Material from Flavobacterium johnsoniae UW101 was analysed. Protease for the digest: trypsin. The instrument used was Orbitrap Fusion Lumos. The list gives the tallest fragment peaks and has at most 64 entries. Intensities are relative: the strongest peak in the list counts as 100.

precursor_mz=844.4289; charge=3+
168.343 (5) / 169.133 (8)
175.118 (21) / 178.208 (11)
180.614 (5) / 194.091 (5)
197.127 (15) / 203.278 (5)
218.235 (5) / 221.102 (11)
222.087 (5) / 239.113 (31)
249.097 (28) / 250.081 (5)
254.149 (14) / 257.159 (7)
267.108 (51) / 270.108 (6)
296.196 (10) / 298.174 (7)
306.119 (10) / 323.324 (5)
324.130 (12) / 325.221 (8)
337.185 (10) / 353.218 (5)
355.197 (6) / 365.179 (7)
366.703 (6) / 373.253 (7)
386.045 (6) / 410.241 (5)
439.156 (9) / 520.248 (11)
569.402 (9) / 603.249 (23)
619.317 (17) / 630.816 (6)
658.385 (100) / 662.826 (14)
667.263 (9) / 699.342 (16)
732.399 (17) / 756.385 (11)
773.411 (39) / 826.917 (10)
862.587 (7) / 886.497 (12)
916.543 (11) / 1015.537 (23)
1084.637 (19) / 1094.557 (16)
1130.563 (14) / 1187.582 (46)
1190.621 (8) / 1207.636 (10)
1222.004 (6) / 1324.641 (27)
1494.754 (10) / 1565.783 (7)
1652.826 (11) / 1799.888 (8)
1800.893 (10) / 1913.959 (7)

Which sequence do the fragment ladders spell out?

The precursor is at m/z 844.4289, its charge is 3+, and its neutral mass is 2530.265 Da.

From a start of water plus a proton (19.018), the y ions read from the C-terminal end:
y1 175.118: +156.100 = R
y3 373.253: +198.135 = maybe V + V
y 658.385: +285.132 = tentatively E + R, or V + W, order unknown
y 773.411: +115.026 = maybe D
y 886.497: +113.086 = L/I
y 1015.537: +129.040 = E
y 1130.563: +115.026 = D
y 1187.582: +57.019 = G
y 1324.641: +137.059 = H
y 1494.754: +170.113 = tentatively A + V, or G + L/I, order unknown
y 1565.783: +71.029 = A
y 1652.826: +87.043 = S
y 1799.888: +147.062 = F
Taking the last y ion from MH+ leaves 731.38 = a gap (residues unknown)

b fragments, read from the N-terminus, starting with one proton (1.007):
b2 267.108: +266.101 = tentatively E + H, order unknown
b3 324.130: +57.022 = G
b5 520.248: +196.118 = tentatively P + V, order unknown
b6 619.317: +99.069 = V
b7 732.399: +113.082 = L/I
b 1094.557: +362.158 = a gap (residues unknown)
b 1207.636: +113.079 = L/I

From b 1094.557, y 1494.754 and the neutral mass: 57.03 = G

So far the sequence reads [266.101 Da]G[196.118 Da]VLFSAGLHGDEL[115.026 Da][285.132 Da][198.135 Da]R, with masses in place of the unread parts. Leu and Ile weigh the same, so both are written L.

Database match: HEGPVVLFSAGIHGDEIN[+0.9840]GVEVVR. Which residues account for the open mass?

266.101: HE, 266.102 by calculation
196.118: PV, 196.121 by calculation
115.026: N[+0.9840], 115.027 by calculation
285.132: GVE, 285.132 by calculation
198.135: VV, 198.137 by calculation
Peptide mass: 2530.282 Da (calculated).

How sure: 99%
Peak identities: 169.133 PV-28 internal, 175.118 y1, 197.127 PV internal, 239.113 a2, 249.097 b2-18, 254.149 GPV internal, 257.159 y2-17, 267.108 b2, 296.196 PVV internal, 306.119 b3-18, 324.130 b3, 353.218 GPVV internal, 366.703 b7(2+), 373.253 y3, 439.156 HGDE internal, 520.248 b5, 619.317 b6, 658.385 y6, 662.826 y12(2+), 732.399 b7, 756.385 y7-17, 773.411 y7, 826.917 y16(2+), 886.497 y8, 1015.537 y9, 1094.557 b11, 1130.563 y10, 1187.582 y11, 1207.636 b12, 1324.641 y12, 1494.754 y14, 1565.783 y15, 1652.826 y16, 1799.888 y17, 1800.893 y17 isotope